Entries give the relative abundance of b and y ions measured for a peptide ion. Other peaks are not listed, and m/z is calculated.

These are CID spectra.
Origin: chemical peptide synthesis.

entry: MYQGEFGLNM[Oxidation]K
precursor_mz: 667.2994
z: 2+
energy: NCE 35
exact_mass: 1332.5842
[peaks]
mz[294.148]=6 y_2+
mz[295.111]=13 b_2+
mz[363.186]=2 y_6++
mz[408.191]=14 y_3+
mz[423.170]=21 b_3+
mz[480.191]=7 b_4+
mz[520.247]=81 y_9++
mz[521.275]=7 y_4+
mz[578.297]=32 y_5+
mz[601.779]=33 y_10++
mz[609.234]=18 b_5+
mz[725.365]=47 y_6+
mz[756.302]=15 b_6+
mz[813.324]=3 b_7+
mz[854.408]=11 y_7+
mz[911.429]=100 y_8+
mz[926.408]=12 b_8+
mz[1039.488]=41 y_9+
mz[1040.451]=18 b_9+
mz[1187.486]=11 b_10+
mz[1202.551]=4 y_10+

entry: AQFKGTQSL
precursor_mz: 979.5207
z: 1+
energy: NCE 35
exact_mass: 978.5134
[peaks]
mz[347.193]=13 y_3+
mz[475.266]=8 b_4+
mz[505.262]=5 y_5+
mz[532.288]=9 b_5+
mz[633.357]=95 y_6+
mz[761.394]=73 b_7+
mz[780.425]=100 y_7+
mz[848.426]=53 b_8+
mz[908.484]=3 y_8+

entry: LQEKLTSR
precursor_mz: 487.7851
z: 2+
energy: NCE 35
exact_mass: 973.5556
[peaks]
mz[175.119]=12 y_1+
mz[242.150]=29 b_2+
mz[262.151]=7 y_2+
mz[302.692]=13 y_5++
mz[363.199]=25 y_3+
mz[367.214]=4 y_6++
mz[371.193]=16 b_3+
mz[431.243]=15 y_7++
mz[476.283]=42 y_4+
mz[499.287]=3 b_4+
mz[604.378]=36 y_5+
mz[612.372]=8 b_5+
mz[713.419]=4 b_6+
mz[733.420]=100 y_6+
mz[800.451]=6 b_7+
mz[861.479]=2 y_7+

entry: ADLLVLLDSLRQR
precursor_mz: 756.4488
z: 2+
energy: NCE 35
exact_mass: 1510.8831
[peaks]
mz[300.155]=5 b_3+
mz[303.178]=2 y_2+
mz[413.239]=5 b_4+
mz[500.799]=3 y_8++
mz[512.308]=7 b_5+
mz[550.333]=4 y_9++
mz[605.364]=1 b_11++
mz[606.875]=5 y_10++
mz[625.392]=7 b_6+
mz[659.395]=33 y_5+
mz[663.417]=100 y_11++
mz[669.393]=2 b_12++
mz[720.930]=4 y_12++
mz[738.476]=9 b_7+
mz[774.422]=2 y_6+
mz[853.503]=3 b_8+
mz[887.506]=3 y_7+
mz[940.535]=3 b_9+
mz[1000.590]=2 y_8+
mz[1209.720]=3 b_11+
mz[1337.779]=3 b_12+

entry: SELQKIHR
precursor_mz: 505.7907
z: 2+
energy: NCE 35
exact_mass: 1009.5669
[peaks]
mz[175.119]=9 y_1+
mz[217.082]=29 b_2+
mz[312.178]=26 y_2+
mz[330.166]=9 b_3+
mz[397.753]=100 y_6++
mz[418.735]=6 b_7++
mz[425.262]=38 y_3+
mz[553.357]=41 y_4+
mz[681.415]=35 y_5+
mz[699.404]=12 b_6+
mz[794.500]=21 y_6+
mz[836.462]=24 b_7+

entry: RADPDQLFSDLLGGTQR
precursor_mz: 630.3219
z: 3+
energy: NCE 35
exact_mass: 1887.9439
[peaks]
mz[303.178]=3 y_2+
mz[343.172]=2 b_3+
mz[398.701]=2 b_7++
mz[404.225]=5 y_3+
mz[461.247]=23 y_4+
mz[472.235]=7 b_8++
mz[473.751]=1 y_9++
mz[515.751]=4 b_9++
mz[518.268]=66 y_5+
mz[547.285]=2 y_10++
mz[573.265]=15 b_10++
mz[629.807]=2 b_11++
mz[683.311]=3 b_6+
mz[686.349]=100 b_12++
mz[714.859]=49 b_13++
mz[743.370]=10 b_14++
mz[744.436]=4 y_7+
mz[793.894]=7 b_15++
mz[796.395]=5 b_7+
mz[857.923]=6 b_16++
mz[859.463]=3 y_8+
mz[943.463]=2 b_8+
mz[946.495]=3 y_9+
mz[1145.522]=5 b_10+
mz[1258.606]=4 b_11+

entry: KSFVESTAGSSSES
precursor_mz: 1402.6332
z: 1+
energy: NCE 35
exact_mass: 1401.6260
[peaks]
mz[462.271]=2 b_4+
mz[553.210]=2 y_6+
mz[591.314]=13 b_5+
mz[624.247]=4 y_7+
mz[678.346]=10 b_6+
mz[725.295]=4 y_8+
mz[779.393]=17 b_7+
mz[812.327]=6 y_9+
mz[850.430]=38 b_8+
mz[907.452]=16 b_9+
mz[941.369]=7 y_10+
mz[994.484]=36 b_10+
mz[1040.438]=4 y_11+
mz[1081.516]=27 b_11+
mz[1168.548]=23 b_12+
mz[1187.506]=3 y_12+
mz[1274.538]=6 y_13+
mz[1297.591]=100 b_13+

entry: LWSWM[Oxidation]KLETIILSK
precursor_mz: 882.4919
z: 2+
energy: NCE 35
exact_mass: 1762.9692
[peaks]
mz[300.171]=13 b_2+
mz[347.229]=23 y_3+
mz[387.203]=11 b_3+
mz[402.247]=4 y_7++
mz[460.313]=23 y_4+
mz[522.837]=6 y_9++
mz[545.773]=2 b_8++
mz[573.397]=15 y_5+
mz[596.354]=15 y_10++
mz[652.839]=15 b_10++
mz[674.445]=36 y_6+
mz[689.394]=19 y_11++
mz[709.381]=15 b_11++
mz[720.317]=17 b_5+
mz[732.910]=100 y_12++
mz[765.923]=6 b_12++
mz[803.487]=42 y_7+
mz[809.439]=21 b_13++
mz[825.950]=30 y_13++
mz[848.412]=17 b_6+
mz[916.571]=47 y_8+
mz[961.496]=13 b_7+
mz[1044.666]=34 y_9+
mz[1090.539]=21 b_8+
mz[1191.702]=30 y_10+
mz[1304.671]=23 b_10+
mz[1377.781]=8 y_11+
mz[1417.755]=30 b_11+
mz[1464.813]=19 y_12+
mz[1530.839]=21 b_12+
mz[1617.871]=4 b_13+

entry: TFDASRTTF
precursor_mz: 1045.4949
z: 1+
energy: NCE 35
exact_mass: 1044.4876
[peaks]
mz[435.187]=1 b_4+
mz[524.283]=2 y_4+
mz[611.315]=2 y_5+
mz[678.321]=9 b_6+
mz[682.352]=100 y_6+
mz[779.368]=4 b_7+
mz[797.379]=6 y_7+
mz[880.416]=7 b_8+
mz[944.447]=1 y_8+

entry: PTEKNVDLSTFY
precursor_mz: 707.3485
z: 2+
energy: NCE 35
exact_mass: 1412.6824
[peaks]
mz[328.150]=6 b_3+
mz[329.150]=71 y_2+
mz[392.695]=2 b_7++
mz[430.197]=11 y_3+
mz[449.237]=8 b_8++
mz[456.245]=9 b_4+
mz[492.753]=4 b_9++
mz[517.229]=32 y_4+
mz[543.277]=18 b_10++
mz[543.777]=7 y_9++
mz[570.288]=10 b_5+
mz[608.298]=47 y_10++
mz[616.812]=72 b_11++
mz[630.313]=13 y_5+
mz[658.822]=1 y_11++
mz[669.357]=45 b_6+
mz[745.340]=7 y_6+
mz[784.384]=41 b_7+
mz[844.409]=3 y_7+
mz[897.468]=100 b_8+
mz[958.452]=3 y_8+
mz[984.500]=45 b_9+
mz[1085.547]=69 b_10+
mz[1086.547]=32 y_9+
mz[1215.589]=9 y_10+
mz[1232.616]=6 b_11+
mz[1316.637]=3 y_11+

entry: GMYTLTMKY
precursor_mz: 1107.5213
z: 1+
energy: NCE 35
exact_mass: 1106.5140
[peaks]
mz[310.176]=5 y_2+
mz[352.133]=3 b_3+
mz[441.217]=24 y_3+
mz[453.180]=16 b_4+
mz[542.264]=65 y_4+
mz[566.264]=57 b_5+
mz[655.348]=27 y_5+
mz[667.312]=100 b_6+
mz[756.396]=38 y_6+
mz[798.352]=84 b_7+
mz[919.459]=35 y_7+
mz[926.447]=30 b_8+
mz[1050.500]=3 y_8+